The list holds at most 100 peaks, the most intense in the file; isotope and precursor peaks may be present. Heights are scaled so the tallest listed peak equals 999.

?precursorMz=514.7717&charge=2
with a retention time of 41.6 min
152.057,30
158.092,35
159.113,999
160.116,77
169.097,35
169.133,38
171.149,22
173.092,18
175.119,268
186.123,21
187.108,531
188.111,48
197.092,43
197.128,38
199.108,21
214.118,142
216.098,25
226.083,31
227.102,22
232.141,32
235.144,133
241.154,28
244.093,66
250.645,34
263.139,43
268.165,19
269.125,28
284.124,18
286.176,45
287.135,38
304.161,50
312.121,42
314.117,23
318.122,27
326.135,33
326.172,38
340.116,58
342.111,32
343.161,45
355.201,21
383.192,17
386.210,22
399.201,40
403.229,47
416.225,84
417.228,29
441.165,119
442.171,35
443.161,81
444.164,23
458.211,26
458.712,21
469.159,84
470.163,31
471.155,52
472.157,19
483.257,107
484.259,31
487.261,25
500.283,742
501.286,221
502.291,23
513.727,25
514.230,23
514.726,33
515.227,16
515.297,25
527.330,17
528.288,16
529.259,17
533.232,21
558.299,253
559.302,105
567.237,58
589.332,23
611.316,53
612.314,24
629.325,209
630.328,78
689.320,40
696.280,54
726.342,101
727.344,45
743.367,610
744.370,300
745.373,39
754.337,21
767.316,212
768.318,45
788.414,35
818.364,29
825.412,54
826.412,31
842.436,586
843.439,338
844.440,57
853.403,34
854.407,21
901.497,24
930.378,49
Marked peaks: 175.119: y1 +R; 304.161: y2 +E; 403.229: y3 +V; 500.283: y4 +P; 250.645: y4^2; 629.325: y5 +E; 743.367: y6 +N; 842.436: y7 +V; 187.108: b2 +SV; 286.176: b3 +V; 529.259: b5 +NE; 158.092: y1-17; 287.135: y2-17; 483.257: y4-17; 611.316: y5-18; 726.342: y6-17; 825.412: y7-17; 169.097: b2-18; 268.165: b3-18; 383.192: b4-17; 159.113: a2; 169.133: internal PV-28; 186.123: internal VN-28; 197.128: internal PV; 199.108: internal EP-28; 214.118: internal VN; 216.098: internal NE-28; 226.083: internal NE-18; 227.102: internal EP; 244.093: internal NE; 326.172: internal EPV; 343.161: internal VNE; 160.116: a2 isotope; 188.111: b2 isotope; 484.259: y4-17 isotope; 501.286: y4 isotope; 502.291: y4 2nd isotope; 612.314: y5-18 isotope; 630.328: y5 isotope; 727.344: y6-17 isotope; 744.370: y6 isotope; 745.373: y6 2nd isotope; 826.412: y7-17 isotope; 843.439: y7 isotope; 844.440: y7 2nd isotope
Putative IDs: {"SVVNEPVER": "99%"}
Theoretical neutral mass: 1027.5298 Da
Cleavages seen: 7 of 8
Precursor neutral mass: 1027.529 Da

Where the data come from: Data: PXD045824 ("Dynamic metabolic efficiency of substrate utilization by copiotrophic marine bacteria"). The study's record names Alteromonas macleodii and Ruegeria pomeroyi DSS-3. The sample: strain: DSS-3; material: cells; medium: glucose + acetate. Enzyme: trypsin. Spectra were acquired on Orbitrap Fusion.